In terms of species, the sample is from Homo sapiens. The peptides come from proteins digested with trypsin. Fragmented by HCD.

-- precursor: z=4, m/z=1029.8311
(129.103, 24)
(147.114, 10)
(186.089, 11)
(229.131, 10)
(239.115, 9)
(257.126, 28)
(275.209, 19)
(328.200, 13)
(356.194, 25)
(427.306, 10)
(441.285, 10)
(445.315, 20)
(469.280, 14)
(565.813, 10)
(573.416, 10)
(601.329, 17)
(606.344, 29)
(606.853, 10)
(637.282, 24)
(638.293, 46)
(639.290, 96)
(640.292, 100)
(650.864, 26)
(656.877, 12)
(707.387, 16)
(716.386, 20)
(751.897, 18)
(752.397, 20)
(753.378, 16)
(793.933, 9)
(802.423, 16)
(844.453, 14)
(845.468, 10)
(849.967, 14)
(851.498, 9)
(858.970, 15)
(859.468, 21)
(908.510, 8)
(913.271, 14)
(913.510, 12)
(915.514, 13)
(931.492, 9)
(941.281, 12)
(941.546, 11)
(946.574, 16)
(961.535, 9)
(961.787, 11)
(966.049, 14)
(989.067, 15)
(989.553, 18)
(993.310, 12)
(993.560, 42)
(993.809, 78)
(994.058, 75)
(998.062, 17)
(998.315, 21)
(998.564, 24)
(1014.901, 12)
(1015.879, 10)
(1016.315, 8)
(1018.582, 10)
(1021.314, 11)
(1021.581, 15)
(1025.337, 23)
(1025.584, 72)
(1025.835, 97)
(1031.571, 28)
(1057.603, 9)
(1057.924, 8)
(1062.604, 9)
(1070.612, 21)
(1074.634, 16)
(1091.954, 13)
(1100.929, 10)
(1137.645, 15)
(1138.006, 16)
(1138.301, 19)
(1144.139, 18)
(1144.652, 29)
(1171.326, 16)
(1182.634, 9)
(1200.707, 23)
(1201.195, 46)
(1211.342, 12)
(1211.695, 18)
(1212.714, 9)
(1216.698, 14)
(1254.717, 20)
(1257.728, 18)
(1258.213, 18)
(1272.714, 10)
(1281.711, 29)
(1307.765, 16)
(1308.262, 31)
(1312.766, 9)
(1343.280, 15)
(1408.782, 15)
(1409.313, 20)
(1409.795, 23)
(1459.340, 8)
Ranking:
#1 GAGAVIHTHSKAAVMATLLFPGREFKITHQEMIKGIKK [very high, 99%]
Elemental formula: C186H307N53O48S2; Precursor mass error: +7.3 ppm; Explained intensity: 50%; Bond coverage: 27 of 37; Residues whose order the peaks leave open: G1-G3, K11-A12, P21-G22, E24-I27, E31-I33, G35-I36
Matched peaks: [(1025.835, "p-NH3 4+ isotope"), (994.058, "y16 2+ isotope"), (1025.584, "p-NH3 4+"), (993.560, "y16 2+"), (1308.262, "y22 2+ isotope"), (606.344, "b7"), (257.126, "b4"), (650.864, "b14 2+"), (356.194, "b5"), (129.103, "y1-H2O"), (1200.707, "y20 2+"), (1025.337, "p-H2O 4+"), (859.468, "b18 2+ isotope"), (1070.612, "y18 2+"), (716.386, "b15 2+"), (445.315, "y4"), (752.397, "b16 2+ isotope"), (275.209, "y2"), (1144.139, "b23 2+"), (1211.695, "y10"), (751.897, "b16 2+"), (601.329, "b13 2+"), (802.423, "b17 2+"), (946.574, "y8"), (707.387, "b8"), (1074.634, "y9"), (1307.765, "y22 2+"), (858.970, "b18 2+"), (1343.280, "y23 2+"), (1408.782, "y24 2+"), (1216.698, "y32 3+"), (844.453, "b9"), (469.280, "b6"), (849.967, "b18-H2O 2+"), (915.514, "b19 2+"), (328.200, "a5"), (656.877, "y11 2+"), (1014.901, "b29 3+"), (186.089, "b3"), (441.285, "a6"), (573.416, "y5"), (427.306, "y4-H2O"), (565.813, "b12 2+"), (147.114, "y1"), (229.131, "a4"), (1312.766, "y11"), (1062.604, "y28 3+"), (931.492, "b10"), (1057.603, "y9-NH3"), (239.115, "b4-H2O")]